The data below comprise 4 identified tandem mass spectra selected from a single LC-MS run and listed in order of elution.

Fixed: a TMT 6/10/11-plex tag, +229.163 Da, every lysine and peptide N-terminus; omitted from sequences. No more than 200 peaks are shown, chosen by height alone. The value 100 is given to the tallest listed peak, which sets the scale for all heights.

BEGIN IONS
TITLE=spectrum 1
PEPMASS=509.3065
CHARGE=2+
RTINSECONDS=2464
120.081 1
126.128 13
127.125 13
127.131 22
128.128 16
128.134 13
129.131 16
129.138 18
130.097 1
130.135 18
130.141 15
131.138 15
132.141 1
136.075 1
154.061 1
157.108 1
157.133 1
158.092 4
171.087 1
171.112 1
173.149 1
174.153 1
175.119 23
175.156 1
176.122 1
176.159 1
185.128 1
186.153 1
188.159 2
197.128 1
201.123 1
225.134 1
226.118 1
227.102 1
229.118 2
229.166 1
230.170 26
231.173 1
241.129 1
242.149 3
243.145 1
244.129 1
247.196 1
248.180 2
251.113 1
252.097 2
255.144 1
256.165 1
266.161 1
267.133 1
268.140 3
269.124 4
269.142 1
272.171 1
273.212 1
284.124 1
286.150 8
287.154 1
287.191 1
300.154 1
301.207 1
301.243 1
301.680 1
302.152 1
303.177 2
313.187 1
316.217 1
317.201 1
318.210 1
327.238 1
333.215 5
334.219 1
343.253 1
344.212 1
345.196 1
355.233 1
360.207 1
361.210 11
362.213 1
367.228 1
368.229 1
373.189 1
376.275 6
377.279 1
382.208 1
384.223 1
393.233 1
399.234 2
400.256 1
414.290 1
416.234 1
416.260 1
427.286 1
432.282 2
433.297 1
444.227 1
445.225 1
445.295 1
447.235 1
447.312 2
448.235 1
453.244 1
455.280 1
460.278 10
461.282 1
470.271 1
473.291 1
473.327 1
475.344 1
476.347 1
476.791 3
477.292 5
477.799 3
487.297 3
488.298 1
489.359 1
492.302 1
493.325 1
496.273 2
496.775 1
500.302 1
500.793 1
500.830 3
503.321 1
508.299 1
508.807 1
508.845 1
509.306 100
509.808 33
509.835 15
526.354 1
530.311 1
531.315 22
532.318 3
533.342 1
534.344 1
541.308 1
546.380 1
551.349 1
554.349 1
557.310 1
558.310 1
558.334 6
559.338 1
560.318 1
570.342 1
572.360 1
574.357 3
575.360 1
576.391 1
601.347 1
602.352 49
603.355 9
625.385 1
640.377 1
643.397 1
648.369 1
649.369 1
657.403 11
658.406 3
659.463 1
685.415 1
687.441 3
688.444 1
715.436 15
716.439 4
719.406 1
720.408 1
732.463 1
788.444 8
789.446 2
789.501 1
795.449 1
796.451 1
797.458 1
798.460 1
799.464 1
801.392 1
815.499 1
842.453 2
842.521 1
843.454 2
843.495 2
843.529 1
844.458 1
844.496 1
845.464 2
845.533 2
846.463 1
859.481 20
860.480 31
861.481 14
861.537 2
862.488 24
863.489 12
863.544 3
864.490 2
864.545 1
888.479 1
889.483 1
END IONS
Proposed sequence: MVAAIQR (confidence 0.99)
Formula: C41[13C]4H81N12[15N]O11S; Share of listed intensity explained: 68%; Bond coverage: 6 of 6; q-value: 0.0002; Measured neutral mass: 1016.598 Da
Explained peaks:
m/z 126.128: reporter
m/z 127.125: reporter
m/z 127.131: reporter
m/z 128.128: reporter
m/z 128.134: reporter
m/z 129.131: reporter
m/z 129.138: reporter
m/z 130.135: reporter
m/z 130.141: reporter
m/z 131.138: reporter
m/z 132.141: reporter M+1
m/z 157.108: y1-H2O
m/z 157.133: internal AI-CO
m/z 158.092: y1-NH3
m/z 171.112: internal VA
m/z 175.119: y1
m/z 176.122: y1 M+1
m/z 185.128: internal AI
m/z 230.170: intact tag
m/z 231.173: intact tag M+1
m/z 242.149: internal IQ
m/z 256.165: internal AAI
m/z 286.150: y2-NH3
m/z 287.154: y2-NH3 M+1
m/z 303.177: y2
m/z 313.187: internal AIQ
m/z 333.215: a1
m/z 334.219: a1 M+1
m/z 355.233: internal VAAI
m/z 361.210: b1
m/z 362.213: b1 M+1
m/z 384.223: internal AAIQ
m/z 399.234: y3-NH3
m/z 416.260: y3
m/z 432.282: a2
m/z 460.278: b2
m/z 461.282: b2 M+1
m/z 470.271: y4-NH3
m/z 487.297: y4
m/z 488.298: y4 M+1
m/z 500.302: p-H2O++
m/z 500.793: p-NH3++
m/z 503.321: a3
m/z 509.306: p++
m/z 509.808: p++ M+1
m/z 531.315: b3
m/z 532.318: b3 M+1
m/z 541.308: y5-NH3
m/z 558.334: y5
m/z 559.338: y5 M+1
m/z 574.357: a4
m/z 575.360: a4 M+1
m/z 602.352: b4
m/z 603.355: b4 M+1
m/z 640.377: y6-NH3
m/z 657.403: y6
m/z 658.406: y6 M+1
m/z 687.441: a5
m/z 688.444: a5 M+1
m/z 715.436: b5
m/z 716.439: b5 M+1
m/z 815.499: a6
m/z 843.495: b6
m/z 844.496: b6 M+1

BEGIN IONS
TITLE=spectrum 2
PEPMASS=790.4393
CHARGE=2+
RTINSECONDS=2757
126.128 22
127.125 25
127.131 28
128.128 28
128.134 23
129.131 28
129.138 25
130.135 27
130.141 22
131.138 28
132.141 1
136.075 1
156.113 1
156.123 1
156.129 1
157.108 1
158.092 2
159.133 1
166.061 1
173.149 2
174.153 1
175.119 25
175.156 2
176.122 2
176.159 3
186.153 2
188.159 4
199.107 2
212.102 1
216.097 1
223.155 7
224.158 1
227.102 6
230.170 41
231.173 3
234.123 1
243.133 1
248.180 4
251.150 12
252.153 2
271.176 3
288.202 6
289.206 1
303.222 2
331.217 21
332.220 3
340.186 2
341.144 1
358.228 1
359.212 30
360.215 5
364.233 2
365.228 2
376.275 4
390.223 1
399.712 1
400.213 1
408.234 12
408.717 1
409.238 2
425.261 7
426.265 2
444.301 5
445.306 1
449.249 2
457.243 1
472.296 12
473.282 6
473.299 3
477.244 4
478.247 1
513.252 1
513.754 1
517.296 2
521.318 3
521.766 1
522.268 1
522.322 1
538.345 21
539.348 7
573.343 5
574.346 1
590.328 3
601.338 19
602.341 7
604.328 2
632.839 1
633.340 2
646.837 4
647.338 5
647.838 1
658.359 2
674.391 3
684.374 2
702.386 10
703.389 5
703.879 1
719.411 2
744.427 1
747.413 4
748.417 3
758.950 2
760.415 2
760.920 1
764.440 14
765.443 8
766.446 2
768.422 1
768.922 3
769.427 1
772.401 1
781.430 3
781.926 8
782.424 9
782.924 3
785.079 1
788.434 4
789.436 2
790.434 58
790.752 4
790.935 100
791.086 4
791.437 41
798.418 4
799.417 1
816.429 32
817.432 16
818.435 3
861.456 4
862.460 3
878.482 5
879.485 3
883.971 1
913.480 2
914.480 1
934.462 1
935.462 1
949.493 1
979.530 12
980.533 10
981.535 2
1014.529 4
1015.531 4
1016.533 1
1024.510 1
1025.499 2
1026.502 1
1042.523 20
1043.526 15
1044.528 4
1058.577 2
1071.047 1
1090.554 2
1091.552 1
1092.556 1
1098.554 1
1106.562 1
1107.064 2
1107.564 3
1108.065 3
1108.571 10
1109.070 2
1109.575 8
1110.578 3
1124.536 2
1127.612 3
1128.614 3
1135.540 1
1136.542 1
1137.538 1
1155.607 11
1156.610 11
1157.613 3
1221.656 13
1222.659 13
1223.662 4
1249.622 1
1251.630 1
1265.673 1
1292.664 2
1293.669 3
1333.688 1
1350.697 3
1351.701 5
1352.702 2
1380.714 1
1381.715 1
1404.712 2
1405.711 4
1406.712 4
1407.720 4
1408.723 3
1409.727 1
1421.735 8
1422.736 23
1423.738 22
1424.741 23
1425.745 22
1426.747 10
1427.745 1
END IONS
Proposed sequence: ELETNPELHIR (confidence 0.90)
Formula: C66[13C]4H115N18[15N]O22; Share of listed intensity explained: 80%; Bond coverage: 10 of 10; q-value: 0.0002; Measured neutral mass: 1578.864 Da
Explained peaks:
m/z 126.128: reporter
m/z 127.125: reporter
m/z 127.131: reporter
m/z 128.128: reporter
m/z 128.134: reporter
m/z 129.131: reporter
m/z 129.138: reporter
m/z 130.135: reporter
m/z 130.141: reporter
m/z 131.138: reporter
m/z 132.141: reporter M+1
m/z 157.108: y1-H2O
m/z 158.092: y1-NH3
m/z 175.119: y1
m/z 176.122: y1 M+1
m/z 199.107: internal PE-CO
m/z 212.102: internal NP
m/z 216.097: internal TN
m/z 223.155: internal LH-CO
m/z 224.158: internal LH-CO M+1
m/z 227.102: internal PE
m/z 230.170: intact tag
m/z 231.173: intact tag M+1
m/z 243.133: internal LE
m/z 251.150: internal LH
m/z 252.153: internal LH M+1
m/z 271.176: y2-NH3
m/z 288.202: y2
m/z 289.206: y2 M+1
m/z 331.217: a1
m/z 332.220: a1 M+1
m/z 340.186: internal PEL
m/z 341.144: internal NPE
m/z 359.212: b1
m/z 360.215: b1 M+1
m/z 364.233: internal LHI
m/z 408.234: y3-NH3
m/z 409.238: y3-NH3 M+1
m/z 425.261: y3
m/z 426.265: y3 M+1
m/z 444.301: a2
m/z 445.306: a2 M+1
m/z 472.296: b2
m/z 473.299: b2 M+1
m/z 477.244: internal PELH
m/z 478.247: internal PELH M+1
m/z 521.318: y4-NH3
m/z 522.322: y4-NH3 M+1
m/z 538.345: y4
m/z 539.348: y4 M+1
m/z 573.343: a3
m/z 574.346: a3 M+1
m/z 590.328: internal PELHI
m/z 601.338: b3
m/z 602.341: b3 M+1
m/z 646.837: b9++
m/z 647.338: b9++ M+1
m/z 647.838: b9++ M+2
m/z 674.391: a4
m/z 684.374: b4-H2O
m/z 702.386: b4
m/z 703.389: b4 M+1
m/z 747.413: y6-NH3
m/z 748.417: y6-NH3 M+1
m/z 764.440: y6
m/z 765.443: y6 M+1
m/z 766.446: y6 M+2
m/z 781.430: p-H2O++
m/z 781.926: p-NH3++
m/z 782.424: p-NH3++ M+1
m/z 782.924: p-NH3++ M+2
m/z 788.434: a5
m/z 789.436: a5 M+1
m/z 790.434: p++
m/z 790.935: p++ M+1
m/z 791.437: p++ M+2
m/z 798.418: b5-H2O
m/z 799.417: b5-H2O M+1
m/z 816.429: b5
m/z 817.432: b5 M+1
m/z 818.435: b5 M+2
m/z 861.456: y7-NH3
m/z 862.460: y7-NH3 M+1
m/z 878.482: y7
m/z 879.485: y7 M+1
m/z 913.480: b6
m/z 914.480: b6 M+1
m/z 979.530: y8
m/z 980.533: y8 M+1
m/z 981.535: y8 M+2
m/z 1014.529: a7
m/z 1015.531: a7 M+1
m/z 1016.533: a7 M+2
m/z 1024.510: b7-H2O
m/z 1025.499: b7-NH3
m/z 1026.502: b7-NH3 M+1
m/z 1042.523: b7
m/z 1043.526: b7 M+1
m/z 1044.528: b7 M+2
m/z 1090.554: y9-H2O
m/z 1091.552: y9-H2O M+1
m/z 1092.556: y9-H2O M+2
m/z 1108.571: y9
m/z 1109.575: y9 M+1
m/z 1110.578: y9 M+2
m/z 1127.612: a8
m/z 1128.614: a8 M+1
m/z 1155.607: b8
m/z 1156.610: b8 M+1
m/z 1157.613: b8 M+2
m/z 1221.656: y10
m/z 1222.659: y10 M+1
m/z 1223.662: y10 M+2
m/z 1292.664: b9

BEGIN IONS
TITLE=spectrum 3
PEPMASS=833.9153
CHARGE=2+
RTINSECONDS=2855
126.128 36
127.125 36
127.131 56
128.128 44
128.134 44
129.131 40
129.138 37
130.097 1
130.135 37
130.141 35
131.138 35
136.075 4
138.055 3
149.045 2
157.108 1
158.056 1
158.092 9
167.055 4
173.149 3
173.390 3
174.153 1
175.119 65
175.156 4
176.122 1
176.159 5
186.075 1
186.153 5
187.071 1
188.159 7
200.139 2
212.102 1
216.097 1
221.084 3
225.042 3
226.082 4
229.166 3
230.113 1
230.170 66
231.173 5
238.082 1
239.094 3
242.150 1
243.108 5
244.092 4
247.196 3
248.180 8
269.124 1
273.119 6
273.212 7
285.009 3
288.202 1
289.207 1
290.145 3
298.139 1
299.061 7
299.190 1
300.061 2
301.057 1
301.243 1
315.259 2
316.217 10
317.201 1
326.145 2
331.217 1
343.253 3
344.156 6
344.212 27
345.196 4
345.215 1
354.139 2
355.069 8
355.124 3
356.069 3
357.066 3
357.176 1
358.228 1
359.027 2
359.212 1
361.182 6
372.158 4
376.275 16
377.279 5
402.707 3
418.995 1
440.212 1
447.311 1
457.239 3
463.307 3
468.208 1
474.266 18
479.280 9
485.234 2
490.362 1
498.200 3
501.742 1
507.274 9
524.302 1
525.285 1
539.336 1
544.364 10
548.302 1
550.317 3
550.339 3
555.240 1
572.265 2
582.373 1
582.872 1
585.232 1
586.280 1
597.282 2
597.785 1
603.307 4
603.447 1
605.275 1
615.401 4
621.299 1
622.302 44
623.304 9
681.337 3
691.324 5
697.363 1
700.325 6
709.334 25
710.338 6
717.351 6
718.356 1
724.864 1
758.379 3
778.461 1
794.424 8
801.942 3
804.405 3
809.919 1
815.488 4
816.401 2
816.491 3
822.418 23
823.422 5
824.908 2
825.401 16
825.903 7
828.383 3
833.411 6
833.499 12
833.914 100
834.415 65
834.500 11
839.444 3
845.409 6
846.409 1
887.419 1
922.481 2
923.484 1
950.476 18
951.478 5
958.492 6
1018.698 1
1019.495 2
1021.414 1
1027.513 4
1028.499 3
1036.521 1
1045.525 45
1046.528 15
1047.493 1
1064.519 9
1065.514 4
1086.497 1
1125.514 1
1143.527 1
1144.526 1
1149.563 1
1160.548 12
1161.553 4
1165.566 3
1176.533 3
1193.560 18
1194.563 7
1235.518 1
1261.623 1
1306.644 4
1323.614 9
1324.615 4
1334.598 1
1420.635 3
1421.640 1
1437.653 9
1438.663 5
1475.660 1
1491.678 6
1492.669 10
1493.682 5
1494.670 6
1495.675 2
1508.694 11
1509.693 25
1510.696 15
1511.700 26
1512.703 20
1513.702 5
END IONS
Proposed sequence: NYDSLQNEIADR (confidence 0.99)
Formula: C67[13C]4H112N19[15N]O26; Share of listed intensity explained: 74%; Bond coverage: 11 of 11; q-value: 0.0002; Measured neutral mass: 1665.816 Da
Explained peaks:
m/z 126.128: reporter
m/z 127.125: reporter
m/z 127.131: reporter
m/z 128.128: reporter
m/z 128.134: reporter
m/z 129.131: reporter
m/z 129.138: reporter
m/z 130.135: reporter
m/z 130.141: reporter
m/z 131.138: reporter
m/z 136.075: imm Y
m/z 157.108: y1-H2O
m/z 158.092: y1-NH3
m/z 175.119: y1
m/z 176.122: y1 M+1
m/z 187.071: internal AD
m/z 216.097: internal NE-CO
m/z 226.082: internal NE-H2O
m/z 230.170: intact tag
m/z 231.173: intact tag M+1
m/z 242.150: internal LQ
m/z 243.108: internal QN
m/z 244.092: internal NE
m/z 273.119: y2-NH3
m/z 290.145: y2
m/z 316.217: a1
m/z 344.156: y3-NH3
m/z 344.212: b1
m/z 345.215: b1 M+1
m/z 357.176: internal NEI
m/z 361.182: y3
m/z 457.239: y4-NH3
m/z 474.266: y4
m/z 479.280: a2
m/z 485.234: internal LQNE
m/z 507.274: b2
m/z 572.265: y10-NH3++
m/z 586.280: y5-NH3
m/z 603.307: y5
m/z 605.275: b3-NH3
m/z 622.302: b3
m/z 623.304: b3 M+1
m/z 681.337: a4
m/z 691.324: b4-H2O
m/z 700.325: y6-NH3
m/z 709.334: b4
m/z 710.338: b4 M+1
m/z 717.351: y6
m/z 718.356: y6 M+1
m/z 794.424: a5
m/z 804.405: b5-H2O
m/z 822.418: b5
m/z 823.422: b5 M+1
m/z 824.908: p-H2O++
m/z 825.401: p-NH3++
m/z 825.903: p-NH3++ M+1
m/z 828.383: y7-NH3
m/z 833.914: p++
m/z 834.415: p++ M+1
m/z 845.409: y7
m/z 846.409: y7 M+1
m/z 922.481: a6
m/z 923.484: a6 M+1
m/z 950.476: b6
m/z 951.478: b6 M+1
m/z 958.492: y8
m/z 1027.513: y9-H2O
m/z 1028.499: y9-NH3
m/z 1036.521: a7
m/z 1045.525: y9
m/z 1046.528: y9 M+1
m/z 1047.493: b7-NH3
m/z 1064.519: b7
m/z 1065.514: b7 M+1
m/z 1143.527: y10-NH3
m/z 1144.526: y10-NH3 M+1
m/z 1160.548: y10
m/z 1161.553: y10 M+1
m/z 1165.566: a8
m/z 1176.533: b8-NH3
m/z 1193.560: b8
m/z 1194.563: b8 M+1
m/z 1306.644: b9
m/z 1323.614: y11
m/z 1324.615: y11 M+1

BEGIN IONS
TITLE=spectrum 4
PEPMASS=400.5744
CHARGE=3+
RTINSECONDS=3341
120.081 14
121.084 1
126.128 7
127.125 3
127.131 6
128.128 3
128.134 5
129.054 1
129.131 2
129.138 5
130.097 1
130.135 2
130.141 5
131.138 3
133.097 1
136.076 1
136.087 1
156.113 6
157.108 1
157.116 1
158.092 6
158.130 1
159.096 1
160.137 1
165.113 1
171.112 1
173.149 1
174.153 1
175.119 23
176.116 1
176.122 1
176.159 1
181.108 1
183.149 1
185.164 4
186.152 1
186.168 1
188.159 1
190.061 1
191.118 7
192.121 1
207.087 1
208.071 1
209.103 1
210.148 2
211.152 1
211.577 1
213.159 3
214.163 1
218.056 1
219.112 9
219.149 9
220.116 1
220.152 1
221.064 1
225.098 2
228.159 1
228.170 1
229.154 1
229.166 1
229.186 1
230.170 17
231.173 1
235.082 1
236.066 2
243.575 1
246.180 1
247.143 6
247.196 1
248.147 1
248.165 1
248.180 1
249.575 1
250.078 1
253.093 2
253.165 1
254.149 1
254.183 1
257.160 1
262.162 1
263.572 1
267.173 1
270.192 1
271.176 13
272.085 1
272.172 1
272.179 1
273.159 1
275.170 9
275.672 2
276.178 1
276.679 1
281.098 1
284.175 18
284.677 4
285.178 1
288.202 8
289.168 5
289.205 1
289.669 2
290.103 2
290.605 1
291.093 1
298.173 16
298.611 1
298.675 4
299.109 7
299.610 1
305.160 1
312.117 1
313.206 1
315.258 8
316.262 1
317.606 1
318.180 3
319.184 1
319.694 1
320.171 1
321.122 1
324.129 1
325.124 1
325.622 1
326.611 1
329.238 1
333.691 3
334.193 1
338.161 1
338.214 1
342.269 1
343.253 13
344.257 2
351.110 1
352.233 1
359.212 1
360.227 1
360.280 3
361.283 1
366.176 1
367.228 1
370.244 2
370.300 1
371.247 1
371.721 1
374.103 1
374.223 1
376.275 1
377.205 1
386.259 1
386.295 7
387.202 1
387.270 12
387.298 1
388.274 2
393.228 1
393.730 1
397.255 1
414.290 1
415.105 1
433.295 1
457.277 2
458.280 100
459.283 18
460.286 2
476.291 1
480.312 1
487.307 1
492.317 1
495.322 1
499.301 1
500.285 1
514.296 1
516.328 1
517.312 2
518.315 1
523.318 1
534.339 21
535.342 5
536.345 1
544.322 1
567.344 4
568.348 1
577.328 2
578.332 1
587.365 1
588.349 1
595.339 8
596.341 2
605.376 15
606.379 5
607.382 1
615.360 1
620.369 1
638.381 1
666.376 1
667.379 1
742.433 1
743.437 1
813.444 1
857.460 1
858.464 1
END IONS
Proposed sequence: IDHAFVLR (confidence 0.99)
Formula: C53[13C]4H91N14[15N]O13; Share of listed intensity explained: 80%; Bond coverage: 7 of 7; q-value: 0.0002; Measured neutral mass: 1198.701 Da
Explained peaks:
m/z 120.081: imm F
m/z 121.084: imm F M+1
m/z 126.128: reporter
m/z 127.125: reporter
m/z 127.131: reporter
m/z 128.128: reporter
m/z 128.134: reporter
m/z 129.131: reporter
m/z 129.138: reporter
m/z 130.135: reporter
m/z 130.141: reporter
m/z 131.138: reporter
m/z 157.108: y1-H2O
m/z 158.092: y1-NH3
m/z 159.096: y1-NH3 M+1
m/z 175.119: y1
m/z 176.122: y1 M+1
m/z 181.108: internal HA-CO
m/z 185.164: internal VL-CO
m/z 186.168: internal VL-CO M+1
m/z 191.118: internal AF-CO
m/z 192.121: internal AF-CO M+1
m/z 209.103: internal HA
m/z 213.159: internal VL
m/z 214.163: internal VL M+1
m/z 219.112: internal AF
m/z 219.149: internal FV-CO
m/z 220.116: internal AF M+1
m/z 220.152: internal FV-CO M+1
m/z 225.098: internal DH-CO
m/z 230.170: intact tag
m/z 231.173: intact tag M+1
m/z 247.143: internal FV
m/z 248.147: internal FV M+1
m/z 253.093: internal DH
m/z 270.192: y2-H2O
m/z 271.176: y2-NH3
m/z 272.179: y2-NH3 M+1
m/z 288.202: y2
m/z 289.168: b3-H2O++
m/z 289.205: y2 M+1
m/z 289.669: b3-H2O++ M+1
m/z 298.173: b3++
m/z 298.675: b3++ M+1
m/z 315.258: a1
m/z 316.262: a1 M+1
m/z 318.180: internal AFV
m/z 319.184: internal AFV M+1
m/z 324.129: internal DHA
m/z 333.691: b4++
m/z 334.193: b4++ M+1
m/z 343.253: b1
m/z 344.257: b1 M+1
m/z 360.227: internal FVL
m/z 370.244: y3-NH3
m/z 371.247: y3-NH3 M+1
m/z 371.721: y6++
m/z 387.270: y3
m/z 388.274: y3 M+1
m/z 458.280: b2
m/z 459.283: b2 M+1
m/z 460.286: b2 M+2
m/z 516.328: y4-H2O
m/z 517.312: y4-NH3
m/z 518.315: y4-NH3 M+1
m/z 534.339: y4
m/z 535.342: y4 M+1
m/z 536.345: y4 M+2
m/z 567.344: a3
m/z 568.348: a3 M+1
m/z 577.328: b3-H2O
m/z 578.332: b3-H2O M+1
m/z 588.349: y5-NH3
m/z 595.339: b3
m/z 596.341: b3 M+1
m/z 605.376: y5
m/z 606.379: y5 M+1
m/z 607.382: y5 M+2
m/z 638.381: a4
m/z 666.376: b4
m/z 667.379: b4 M+1
m/z 742.433: y6
m/z 743.437: y6 M+1
m/z 813.444: b5
m/z 857.460: y7

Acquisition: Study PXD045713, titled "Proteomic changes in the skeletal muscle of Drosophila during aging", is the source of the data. Derived from Drosophila melanogaster. Sample details: run type: fraction series; strain: w1118; material: thorax (skeletal muscle), male; mixed conditions: age 1 week and 8 weeks; fraction: 1. Protein digestion was performed with trypsin. For these measurements the instrument was Orbitrap Fusion and fragmentation was done by HCD.